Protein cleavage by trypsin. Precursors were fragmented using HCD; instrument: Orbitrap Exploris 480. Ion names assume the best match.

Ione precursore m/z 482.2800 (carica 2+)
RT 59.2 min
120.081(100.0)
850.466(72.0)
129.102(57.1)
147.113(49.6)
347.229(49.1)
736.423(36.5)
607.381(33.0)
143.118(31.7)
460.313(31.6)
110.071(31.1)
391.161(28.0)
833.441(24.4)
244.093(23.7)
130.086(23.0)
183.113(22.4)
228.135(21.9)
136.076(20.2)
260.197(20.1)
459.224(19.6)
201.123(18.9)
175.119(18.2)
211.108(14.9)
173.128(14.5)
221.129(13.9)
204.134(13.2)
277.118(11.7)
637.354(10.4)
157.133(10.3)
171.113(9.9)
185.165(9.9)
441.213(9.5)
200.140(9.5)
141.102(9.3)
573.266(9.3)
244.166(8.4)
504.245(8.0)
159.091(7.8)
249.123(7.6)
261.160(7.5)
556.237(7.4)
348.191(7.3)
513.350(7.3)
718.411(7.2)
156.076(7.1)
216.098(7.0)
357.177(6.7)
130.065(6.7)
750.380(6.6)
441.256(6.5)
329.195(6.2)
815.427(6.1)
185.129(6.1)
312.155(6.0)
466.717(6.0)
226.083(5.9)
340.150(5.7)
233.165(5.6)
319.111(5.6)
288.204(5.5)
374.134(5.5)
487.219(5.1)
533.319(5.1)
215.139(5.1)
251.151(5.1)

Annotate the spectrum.
mz,ion
147.113,y1
260.197,y2
347.229,y3
460.313,y4
607.381,y5
736.423,y6
850.466,y7
228.135,b2
357.177,b3
504.245,b4
129.102,y1-18
130.086,y1-17
718.411,y6-18
833.441,y7-17
211.108,b2-17
340.150,b3-17
487.219,b4-17
200.140,a2
173.128,LS-28 internal
183.113,LS-18 internal
201.123,LS internal
216.098,NE-28 internal
226.083,NE-18 internal
233.165,FL-28 internal
244.093,NE internal
249.123,EF-28 internal
261.160,FL internal
277.118,EF internal
348.191,FLS internal
391.161,NEF internal
120.081,imm F

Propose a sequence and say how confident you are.
INEFLSLK
Confidence: very strong, 99%
Lower-ranked matches: none close

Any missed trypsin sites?
None.

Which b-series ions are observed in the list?
b2, b3 and b4.

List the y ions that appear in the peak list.
y1, y2, y3, y4, y5, y6 and y7.

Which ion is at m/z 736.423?
m/z 736.423 is due to y6, that is, the last 6 residues (EFLSLK), charge 1+.